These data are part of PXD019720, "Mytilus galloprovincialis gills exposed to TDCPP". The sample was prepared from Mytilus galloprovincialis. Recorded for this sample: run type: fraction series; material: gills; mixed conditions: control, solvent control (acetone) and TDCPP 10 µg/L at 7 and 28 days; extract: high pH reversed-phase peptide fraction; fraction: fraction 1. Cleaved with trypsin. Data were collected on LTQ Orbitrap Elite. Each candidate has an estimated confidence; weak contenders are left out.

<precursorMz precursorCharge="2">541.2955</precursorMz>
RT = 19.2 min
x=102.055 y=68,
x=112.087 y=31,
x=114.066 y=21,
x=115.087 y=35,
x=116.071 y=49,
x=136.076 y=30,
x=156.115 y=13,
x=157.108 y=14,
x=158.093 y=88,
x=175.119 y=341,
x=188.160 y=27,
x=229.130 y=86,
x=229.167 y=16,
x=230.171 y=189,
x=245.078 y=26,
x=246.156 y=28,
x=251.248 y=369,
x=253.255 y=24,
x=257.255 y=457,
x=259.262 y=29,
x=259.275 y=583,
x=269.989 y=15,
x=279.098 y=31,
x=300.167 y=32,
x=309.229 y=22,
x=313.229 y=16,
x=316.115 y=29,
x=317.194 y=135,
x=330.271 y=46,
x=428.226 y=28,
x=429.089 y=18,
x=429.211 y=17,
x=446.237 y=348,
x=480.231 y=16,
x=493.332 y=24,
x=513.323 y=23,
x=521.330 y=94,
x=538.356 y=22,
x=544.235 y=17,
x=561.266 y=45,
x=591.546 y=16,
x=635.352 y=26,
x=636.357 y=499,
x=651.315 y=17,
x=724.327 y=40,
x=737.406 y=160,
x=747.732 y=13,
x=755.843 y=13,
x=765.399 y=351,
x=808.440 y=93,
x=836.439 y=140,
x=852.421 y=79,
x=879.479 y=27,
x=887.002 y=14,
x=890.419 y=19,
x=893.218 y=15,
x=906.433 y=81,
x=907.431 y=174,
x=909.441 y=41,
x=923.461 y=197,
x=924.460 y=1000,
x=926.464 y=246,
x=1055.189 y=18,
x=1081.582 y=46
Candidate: K(+229.16)YDEAAR
Assignment confidence: very likely, 85%
Other candidates: (+229.16)-KYDEAAR - long shot, 5%
Theoretical neutral mass: 1080.5767 Da; Precursor mass error: -0.2 ppm; Intensity explained: 44%; Cleavages seen: 6 of 6; Taxon: Mytilus galloprovincialis; Order not fixed by the main ion series: none
Fragment annotation (first sequence):
x=102.055 y=68 [imm E],
x=112.087 y=31 [imm R-NH3],
x=114.066 y=21 [none],
x=115.087 y=35 [none],
x=116.071 y=49 [none],
x=136.076 y=30 [imm Y],
x=156.115 y=13 [none],
x=157.108 y=14 [y1-H2O],
x=158.093 y=88 [y1-NH3],
x=175.119 y=341 [y1],
x=188.160 y=27 [none],
x=229.130 y=86 [y2-NH3],
x=229.167 y=16 [none],
x=230.171 y=189 [intact tag],
x=245.078 y=26 [none],
x=246.156 y=28 [y2],
x=251.248 y=369 [none],
x=253.255 y=24 [none],
x=257.255 y=457 [none],
x=259.262 y=29 [none],
x=259.275 y=583 [none],
x=269.989 y=15 [none],
x=279.098 y=31 [none],
x=300.167 y=32 [y3-NH3],
x=309.229 y=22 [none],
x=313.229 y=16 [none],
x=316.115 y=29 [internal DEA],
x=317.194 y=135 [y3],
x=330.271 y=46 [a1],
x=428.226 y=28 [y4-H2O],
x=429.089 y=18 [none],
x=429.211 y=17 [y4-NH3],
x=446.237 y=348 [y4],
x=480.231 y=16 [none],
x=493.332 y=24 [a2],
x=513.323 y=23 [none],
x=521.330 y=94 [b2],
x=538.356 y=22 [none],
x=544.235 y=17 [y5-NH3],
x=561.266 y=45 [y5],
x=591.546 y=16 [none],
x=635.352 y=26 [none],
x=636.357 y=499 [b3],
x=651.315 y=17 [none],
x=724.327 y=40 [y6],
x=737.406 y=160 [a4],
x=747.732 y=13 [none],
x=755.843 y=13 [none],
x=765.399 y=351 [b4],
x=808.440 y=93 [a5],
x=836.439 y=140 [b5],
x=852.421 y=79 [none],
x=879.479 y=27 [none],
x=887.002 y=14 [none],
x=890.419 y=19 [none],
x=893.218 y=15 [none],
x=906.433 y=81 [none],
x=907.431 y=174 [none],
x=909.441 y=41 [none],
x=923.461 y=197 [none],
x=924.460 y=1000 [none],
x=926.464 y=246 [none],
x=1055.189 y=18 [none],
x=1081.582 y=46 [prec]